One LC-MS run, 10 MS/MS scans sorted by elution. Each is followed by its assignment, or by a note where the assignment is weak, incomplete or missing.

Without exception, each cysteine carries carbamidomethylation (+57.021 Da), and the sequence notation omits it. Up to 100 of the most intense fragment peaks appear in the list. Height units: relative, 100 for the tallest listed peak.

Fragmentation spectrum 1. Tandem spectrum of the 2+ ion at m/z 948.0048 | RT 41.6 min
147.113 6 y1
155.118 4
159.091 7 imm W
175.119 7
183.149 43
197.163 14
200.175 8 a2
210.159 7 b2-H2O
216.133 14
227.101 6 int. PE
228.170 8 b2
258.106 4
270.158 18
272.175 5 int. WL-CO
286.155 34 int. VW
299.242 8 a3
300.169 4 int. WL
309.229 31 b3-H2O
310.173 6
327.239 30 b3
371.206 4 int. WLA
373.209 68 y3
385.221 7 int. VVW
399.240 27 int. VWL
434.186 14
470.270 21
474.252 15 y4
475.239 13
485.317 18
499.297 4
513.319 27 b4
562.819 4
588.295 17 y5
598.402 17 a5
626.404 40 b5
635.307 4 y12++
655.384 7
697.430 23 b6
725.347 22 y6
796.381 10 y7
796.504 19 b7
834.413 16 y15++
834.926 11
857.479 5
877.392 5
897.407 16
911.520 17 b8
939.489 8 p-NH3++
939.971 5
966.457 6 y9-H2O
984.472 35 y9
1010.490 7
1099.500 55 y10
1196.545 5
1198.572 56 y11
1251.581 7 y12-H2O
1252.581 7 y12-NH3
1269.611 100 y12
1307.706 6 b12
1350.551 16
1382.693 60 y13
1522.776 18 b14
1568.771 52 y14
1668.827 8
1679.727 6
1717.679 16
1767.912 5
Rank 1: KVVWLAVDSTAHNTPEK
Confidence: 99%
Chemical formula: C85H135N23O26; Monoisotopic mass: 1893.9949 Da; Share of listed intensity explained: 75%; Order not shown by the fragments: K1-V2, S9-T10, P15-E16

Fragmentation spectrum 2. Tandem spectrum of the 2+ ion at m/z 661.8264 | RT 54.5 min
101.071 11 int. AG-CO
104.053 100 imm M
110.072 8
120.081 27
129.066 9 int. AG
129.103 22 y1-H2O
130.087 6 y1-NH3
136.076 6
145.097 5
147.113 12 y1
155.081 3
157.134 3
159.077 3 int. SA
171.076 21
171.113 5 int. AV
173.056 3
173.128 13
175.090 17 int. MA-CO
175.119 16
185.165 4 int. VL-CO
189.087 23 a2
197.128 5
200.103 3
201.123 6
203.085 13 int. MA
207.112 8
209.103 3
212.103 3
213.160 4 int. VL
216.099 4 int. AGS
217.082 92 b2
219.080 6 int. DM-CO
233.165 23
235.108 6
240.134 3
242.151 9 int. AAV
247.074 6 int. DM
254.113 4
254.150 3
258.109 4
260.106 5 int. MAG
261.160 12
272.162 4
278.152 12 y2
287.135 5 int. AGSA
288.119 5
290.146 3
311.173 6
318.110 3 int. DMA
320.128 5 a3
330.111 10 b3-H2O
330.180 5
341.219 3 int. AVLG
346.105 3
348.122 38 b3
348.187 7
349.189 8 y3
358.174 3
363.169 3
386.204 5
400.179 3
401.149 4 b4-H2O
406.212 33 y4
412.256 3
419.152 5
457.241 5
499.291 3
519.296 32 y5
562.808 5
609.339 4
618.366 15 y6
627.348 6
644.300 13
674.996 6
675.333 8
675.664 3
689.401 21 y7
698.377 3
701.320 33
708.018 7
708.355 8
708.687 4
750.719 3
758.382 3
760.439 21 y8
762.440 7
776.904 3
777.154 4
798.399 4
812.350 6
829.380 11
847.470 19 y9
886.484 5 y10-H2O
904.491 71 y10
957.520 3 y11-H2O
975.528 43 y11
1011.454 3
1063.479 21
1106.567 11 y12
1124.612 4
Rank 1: TDMAGSAAVLGAMK
Confidence: 99%
Chemical formula: C54H95N15O19S2; Monoisotopic mass: 1321.6370 Da; Share of listed intensity explained: 63%; Order not shown by the fragments: T1-D2
Probably mixed in: LFSFQGPGAEDR (2+, m/z 662.32): y1 175.119, b2 261.160, y2 290.146, y6 644.300, y7 701.320, y8 829.380, y10 1063.479

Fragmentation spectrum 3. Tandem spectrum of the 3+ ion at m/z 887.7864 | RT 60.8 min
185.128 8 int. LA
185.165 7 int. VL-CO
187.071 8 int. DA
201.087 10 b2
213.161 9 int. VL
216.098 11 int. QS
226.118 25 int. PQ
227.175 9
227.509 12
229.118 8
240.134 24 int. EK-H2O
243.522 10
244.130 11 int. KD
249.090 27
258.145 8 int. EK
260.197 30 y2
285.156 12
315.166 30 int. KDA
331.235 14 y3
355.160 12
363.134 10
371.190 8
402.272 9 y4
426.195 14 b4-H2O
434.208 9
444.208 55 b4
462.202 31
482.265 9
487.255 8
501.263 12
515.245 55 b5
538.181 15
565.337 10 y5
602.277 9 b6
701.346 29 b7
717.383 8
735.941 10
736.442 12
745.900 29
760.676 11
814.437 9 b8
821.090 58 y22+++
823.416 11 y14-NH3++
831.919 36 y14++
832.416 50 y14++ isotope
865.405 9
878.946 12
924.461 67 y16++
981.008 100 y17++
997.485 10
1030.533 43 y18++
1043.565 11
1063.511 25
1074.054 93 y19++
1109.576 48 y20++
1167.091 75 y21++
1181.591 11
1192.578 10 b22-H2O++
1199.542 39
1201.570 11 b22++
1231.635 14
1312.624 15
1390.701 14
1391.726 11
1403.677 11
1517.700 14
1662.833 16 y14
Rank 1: AEKDASVLANPQSEEERELYAAIK
Confidence: 99%
Chemical formula: C114H185N31O42; Monoisotopic mass: 2660.3293 Da; Share of listed intensity explained: 69%; Order not shown by the fragments: A1-E2, A9-N10, P11-L19, I23-K24

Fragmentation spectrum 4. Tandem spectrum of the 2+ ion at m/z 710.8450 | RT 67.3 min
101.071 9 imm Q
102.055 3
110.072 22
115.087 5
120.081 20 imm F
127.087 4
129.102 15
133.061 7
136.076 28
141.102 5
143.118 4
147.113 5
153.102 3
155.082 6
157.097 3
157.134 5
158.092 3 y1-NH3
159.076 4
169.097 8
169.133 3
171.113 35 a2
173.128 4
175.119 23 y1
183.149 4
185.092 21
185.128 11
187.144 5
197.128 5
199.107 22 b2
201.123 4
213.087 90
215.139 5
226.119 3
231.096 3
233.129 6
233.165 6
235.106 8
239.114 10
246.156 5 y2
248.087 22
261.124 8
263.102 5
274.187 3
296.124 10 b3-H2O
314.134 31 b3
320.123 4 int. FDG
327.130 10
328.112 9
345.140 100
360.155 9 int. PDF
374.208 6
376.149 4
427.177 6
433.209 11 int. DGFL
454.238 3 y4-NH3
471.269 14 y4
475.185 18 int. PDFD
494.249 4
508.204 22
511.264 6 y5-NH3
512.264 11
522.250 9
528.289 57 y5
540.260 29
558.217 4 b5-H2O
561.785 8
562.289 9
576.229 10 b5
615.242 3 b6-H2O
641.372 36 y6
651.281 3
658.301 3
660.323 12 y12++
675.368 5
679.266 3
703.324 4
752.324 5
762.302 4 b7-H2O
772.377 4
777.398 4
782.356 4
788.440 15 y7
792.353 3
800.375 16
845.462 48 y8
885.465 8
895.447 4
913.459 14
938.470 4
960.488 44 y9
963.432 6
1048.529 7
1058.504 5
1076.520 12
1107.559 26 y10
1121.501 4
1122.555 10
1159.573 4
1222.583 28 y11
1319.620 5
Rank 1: TPDFDGFLGPQAR
Confidence: 99%
Chemical formula: C64H93N17O20; Monoisotopic mass: 1419.6783 Da; Share of listed intensity explained: 42%; Order not shown by the fragments: P10-Q11

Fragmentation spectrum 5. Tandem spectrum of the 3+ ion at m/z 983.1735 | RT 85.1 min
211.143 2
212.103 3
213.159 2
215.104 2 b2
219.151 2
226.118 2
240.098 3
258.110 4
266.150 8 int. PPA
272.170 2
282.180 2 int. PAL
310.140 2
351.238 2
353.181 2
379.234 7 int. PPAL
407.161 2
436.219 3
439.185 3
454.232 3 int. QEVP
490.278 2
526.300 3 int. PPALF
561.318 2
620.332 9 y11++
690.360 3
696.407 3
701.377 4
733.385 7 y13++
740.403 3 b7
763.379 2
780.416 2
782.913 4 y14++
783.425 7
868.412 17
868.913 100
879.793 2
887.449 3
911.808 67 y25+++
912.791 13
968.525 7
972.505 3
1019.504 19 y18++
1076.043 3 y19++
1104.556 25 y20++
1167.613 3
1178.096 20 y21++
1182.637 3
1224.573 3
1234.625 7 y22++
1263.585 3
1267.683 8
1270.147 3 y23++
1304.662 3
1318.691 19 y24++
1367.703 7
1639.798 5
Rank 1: DVPPALFGISEQEVPEAPRPMVPSTQR
Confidence: 90%
Chemical formula: C130H207N35O41S; Monoisotopic mass: 2946.4909 Da; Share of listed intensity explained: 47%; Order not shown by the fragments: D1-V2, S10-E13, P15-E16, A17-R27

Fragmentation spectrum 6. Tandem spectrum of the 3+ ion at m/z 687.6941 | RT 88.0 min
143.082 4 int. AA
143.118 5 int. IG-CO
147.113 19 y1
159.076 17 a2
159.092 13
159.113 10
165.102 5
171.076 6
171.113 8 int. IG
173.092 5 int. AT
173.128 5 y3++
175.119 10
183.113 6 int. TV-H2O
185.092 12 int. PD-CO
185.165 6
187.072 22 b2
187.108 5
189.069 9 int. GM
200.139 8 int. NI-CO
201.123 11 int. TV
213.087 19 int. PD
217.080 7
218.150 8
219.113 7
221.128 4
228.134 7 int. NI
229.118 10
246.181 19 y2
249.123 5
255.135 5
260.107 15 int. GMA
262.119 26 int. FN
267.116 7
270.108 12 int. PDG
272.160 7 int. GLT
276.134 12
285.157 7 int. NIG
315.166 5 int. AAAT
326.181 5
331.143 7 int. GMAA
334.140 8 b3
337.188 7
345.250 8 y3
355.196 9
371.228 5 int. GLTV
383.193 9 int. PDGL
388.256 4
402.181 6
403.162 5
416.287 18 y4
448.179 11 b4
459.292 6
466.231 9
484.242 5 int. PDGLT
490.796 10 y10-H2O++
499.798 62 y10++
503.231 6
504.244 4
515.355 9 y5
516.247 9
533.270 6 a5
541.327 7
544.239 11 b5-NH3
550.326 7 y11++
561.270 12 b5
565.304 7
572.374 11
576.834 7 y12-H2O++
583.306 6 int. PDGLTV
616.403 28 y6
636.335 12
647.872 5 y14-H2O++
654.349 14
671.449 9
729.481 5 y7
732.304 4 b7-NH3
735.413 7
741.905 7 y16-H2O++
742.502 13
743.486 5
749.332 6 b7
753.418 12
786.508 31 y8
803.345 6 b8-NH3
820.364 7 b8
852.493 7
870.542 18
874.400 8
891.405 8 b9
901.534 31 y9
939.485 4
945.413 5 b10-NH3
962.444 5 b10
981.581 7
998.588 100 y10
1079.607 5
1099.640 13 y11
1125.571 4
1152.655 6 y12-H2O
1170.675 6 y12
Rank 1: GEFNIGMAAATPDGLTVAVVK
Confidence: 99%
Chemical formula: C91H149N23O29S; Monoisotopic mass: 2060.0612 Da; Share of listed intensity explained: 68%; Order not shown by the fragments: G1-E2, G6-M7
Probably mixed in: LDFQQAVIAAVAK (2+, m/z 687.40): y2 218.150, b2 229.118, y4 388.256, y5 459.292, b4 504.244, y6 572.374, y7 671.449, y9 870.542

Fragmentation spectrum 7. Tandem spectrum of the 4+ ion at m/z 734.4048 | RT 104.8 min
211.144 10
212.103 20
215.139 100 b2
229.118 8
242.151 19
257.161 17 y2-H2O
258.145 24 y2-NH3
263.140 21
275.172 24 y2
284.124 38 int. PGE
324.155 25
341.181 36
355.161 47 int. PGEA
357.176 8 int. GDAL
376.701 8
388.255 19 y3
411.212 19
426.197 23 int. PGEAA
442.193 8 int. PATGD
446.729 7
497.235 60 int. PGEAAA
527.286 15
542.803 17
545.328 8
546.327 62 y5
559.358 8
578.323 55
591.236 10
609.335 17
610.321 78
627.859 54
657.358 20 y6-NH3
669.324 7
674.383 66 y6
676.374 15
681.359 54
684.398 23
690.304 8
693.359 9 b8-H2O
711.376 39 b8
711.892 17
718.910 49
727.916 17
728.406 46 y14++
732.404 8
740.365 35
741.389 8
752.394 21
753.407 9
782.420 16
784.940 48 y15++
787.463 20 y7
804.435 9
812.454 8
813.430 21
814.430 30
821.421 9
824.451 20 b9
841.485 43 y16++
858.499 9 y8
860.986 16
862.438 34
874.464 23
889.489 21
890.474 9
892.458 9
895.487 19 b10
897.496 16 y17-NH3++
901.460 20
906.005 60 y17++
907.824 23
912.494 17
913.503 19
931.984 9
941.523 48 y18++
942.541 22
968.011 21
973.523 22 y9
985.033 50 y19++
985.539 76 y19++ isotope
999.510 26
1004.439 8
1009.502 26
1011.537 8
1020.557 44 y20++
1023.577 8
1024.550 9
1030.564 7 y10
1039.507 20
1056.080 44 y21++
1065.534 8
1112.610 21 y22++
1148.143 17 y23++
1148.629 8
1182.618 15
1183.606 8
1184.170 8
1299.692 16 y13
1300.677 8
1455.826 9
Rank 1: LTPGEAAALAASAELLRPATGDALQSALQK
Confidence: 99%
Chemical formula: C127H216N36O43; Monoisotopic mass: 2933.5822 Da; Share of listed intensity explained: 50%; Order not shown by the fragments: L1-T2, P3-A7, P18-T20, S26-A27, Q29-K30

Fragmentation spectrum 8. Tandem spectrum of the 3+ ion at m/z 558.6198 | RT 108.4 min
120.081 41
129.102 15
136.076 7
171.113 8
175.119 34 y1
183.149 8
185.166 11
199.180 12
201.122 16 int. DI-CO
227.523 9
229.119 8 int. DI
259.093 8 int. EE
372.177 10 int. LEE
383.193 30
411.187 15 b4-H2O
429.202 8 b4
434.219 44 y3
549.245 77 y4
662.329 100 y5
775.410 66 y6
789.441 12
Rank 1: EADILEEVLLDCVR
Confidence: 90%
Chemical formula: C71H120N18O26S; Monoisotopic mass: 1672.8342 Da; Share of listed intensity explained: 72%; Order not shown by the fragments: E1-I4, L5-V8, C12-V13

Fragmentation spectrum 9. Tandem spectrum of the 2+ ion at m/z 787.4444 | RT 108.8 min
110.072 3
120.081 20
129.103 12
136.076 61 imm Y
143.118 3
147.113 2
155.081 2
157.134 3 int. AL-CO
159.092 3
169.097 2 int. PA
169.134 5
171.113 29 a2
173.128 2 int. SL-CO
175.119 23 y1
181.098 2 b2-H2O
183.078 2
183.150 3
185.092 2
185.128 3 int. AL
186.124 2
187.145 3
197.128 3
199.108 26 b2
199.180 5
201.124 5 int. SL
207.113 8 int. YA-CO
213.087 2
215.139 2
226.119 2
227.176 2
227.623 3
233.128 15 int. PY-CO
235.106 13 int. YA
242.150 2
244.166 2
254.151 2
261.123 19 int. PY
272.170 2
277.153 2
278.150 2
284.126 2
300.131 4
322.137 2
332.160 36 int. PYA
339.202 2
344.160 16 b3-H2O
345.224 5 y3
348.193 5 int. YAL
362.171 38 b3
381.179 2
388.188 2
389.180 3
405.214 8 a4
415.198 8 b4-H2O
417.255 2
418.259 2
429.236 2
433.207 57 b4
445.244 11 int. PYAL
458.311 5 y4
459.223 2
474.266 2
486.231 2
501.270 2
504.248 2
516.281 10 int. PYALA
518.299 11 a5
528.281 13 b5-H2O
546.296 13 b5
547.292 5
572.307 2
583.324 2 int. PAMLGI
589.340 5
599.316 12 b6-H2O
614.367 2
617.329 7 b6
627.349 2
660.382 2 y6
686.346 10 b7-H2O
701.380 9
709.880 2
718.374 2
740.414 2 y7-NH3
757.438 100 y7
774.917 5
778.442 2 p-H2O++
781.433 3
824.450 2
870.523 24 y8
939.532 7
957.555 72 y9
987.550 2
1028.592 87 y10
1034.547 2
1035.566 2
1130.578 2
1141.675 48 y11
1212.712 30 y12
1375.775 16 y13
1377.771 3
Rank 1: TPYALASLPAMLGIR
Confidence: 99%
Chemical formula: C72H120N18O19S; Monoisotopic mass: 1572.8698 Da; Share of listed intensity explained: 83%; Order not shown by the fragments: T1-P2, A10-M11, G13-I14

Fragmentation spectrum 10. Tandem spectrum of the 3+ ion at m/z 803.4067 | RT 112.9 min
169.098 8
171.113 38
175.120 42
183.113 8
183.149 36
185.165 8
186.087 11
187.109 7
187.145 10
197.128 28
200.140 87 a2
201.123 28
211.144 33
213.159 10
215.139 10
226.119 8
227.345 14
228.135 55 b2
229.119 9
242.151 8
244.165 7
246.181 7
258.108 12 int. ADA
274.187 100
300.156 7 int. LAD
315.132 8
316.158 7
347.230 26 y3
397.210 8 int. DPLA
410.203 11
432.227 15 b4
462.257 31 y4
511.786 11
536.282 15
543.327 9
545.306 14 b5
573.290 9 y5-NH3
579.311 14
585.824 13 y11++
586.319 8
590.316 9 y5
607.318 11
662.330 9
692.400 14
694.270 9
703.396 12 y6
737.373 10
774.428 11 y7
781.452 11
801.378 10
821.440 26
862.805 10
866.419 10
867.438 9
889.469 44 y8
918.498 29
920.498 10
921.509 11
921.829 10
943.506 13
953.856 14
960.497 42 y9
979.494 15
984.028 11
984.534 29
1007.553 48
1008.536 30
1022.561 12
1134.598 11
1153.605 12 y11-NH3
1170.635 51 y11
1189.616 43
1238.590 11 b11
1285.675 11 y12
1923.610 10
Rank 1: NIFGIFSESQDPLADALQDSIK
Confidence: 50%
Other possibilities: NLFGIFSESQDPLADALQDSIK (prob. 50%)
The sequence fits with Ile and with Leu.

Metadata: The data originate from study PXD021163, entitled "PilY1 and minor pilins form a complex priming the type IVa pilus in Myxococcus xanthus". The sample is from Myxococcus xanthus DK 1622. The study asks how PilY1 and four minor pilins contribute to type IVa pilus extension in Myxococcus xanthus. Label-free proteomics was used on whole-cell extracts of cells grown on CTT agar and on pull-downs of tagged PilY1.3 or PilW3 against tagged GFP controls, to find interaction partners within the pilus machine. Conditions of this sample: strain: DK1622 derivative. The protease used was trypsin. The measurements were made on Q Exactive.